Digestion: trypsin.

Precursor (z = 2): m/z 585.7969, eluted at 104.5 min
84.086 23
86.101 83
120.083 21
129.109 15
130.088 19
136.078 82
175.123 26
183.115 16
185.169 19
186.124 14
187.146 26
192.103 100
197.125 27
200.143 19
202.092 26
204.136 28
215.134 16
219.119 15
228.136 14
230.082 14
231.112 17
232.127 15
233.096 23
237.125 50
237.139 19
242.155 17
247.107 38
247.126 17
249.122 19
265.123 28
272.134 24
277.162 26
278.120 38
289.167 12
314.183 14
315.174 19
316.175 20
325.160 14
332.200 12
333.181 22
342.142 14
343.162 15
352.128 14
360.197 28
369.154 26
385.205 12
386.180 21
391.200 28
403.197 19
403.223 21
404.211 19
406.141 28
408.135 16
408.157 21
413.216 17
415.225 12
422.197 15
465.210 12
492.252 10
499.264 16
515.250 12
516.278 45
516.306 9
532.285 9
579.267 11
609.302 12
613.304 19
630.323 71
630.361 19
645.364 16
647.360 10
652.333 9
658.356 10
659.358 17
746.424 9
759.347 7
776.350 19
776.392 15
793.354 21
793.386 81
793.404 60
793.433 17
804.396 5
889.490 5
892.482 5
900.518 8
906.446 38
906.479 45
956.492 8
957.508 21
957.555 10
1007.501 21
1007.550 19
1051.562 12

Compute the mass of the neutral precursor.
Taking the proton mass 1.00728 off the m/z and then multiplying by 2 gives 1169.579 Da.

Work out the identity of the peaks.
y2 +NR at 289.167 | y3 +N at 403.197 | y4 +I at 516.278 | y5 +N at 630.323 | y6 +Y at 793.386 | y7 +I at 906.479 | y8 +T at 1007.501 | b2 +YT at 265.123 | y2-NH3 at 272.134 | y3-NH3 at 386.180 | y4-NH3 at 499.264 | y5-NH3 at 613.304 | y6-NH3 at 776.350 | b2-H2O at 247.107 | b3-H2O at 360.197 | a2 at 237.125 | immonium Y at 136.078

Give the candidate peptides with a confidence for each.
* YTIYNINNR	98%

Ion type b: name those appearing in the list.
b2.

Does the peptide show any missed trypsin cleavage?
None present.

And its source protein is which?
Hemolysin (AM496_06420, A0ABD4B4R5, Helicobacter pylori), residues 297 to 305 (other genes whose proteins hold it: 27).

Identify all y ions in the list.
y2, y3, y4, y5, y6, y7 and y8.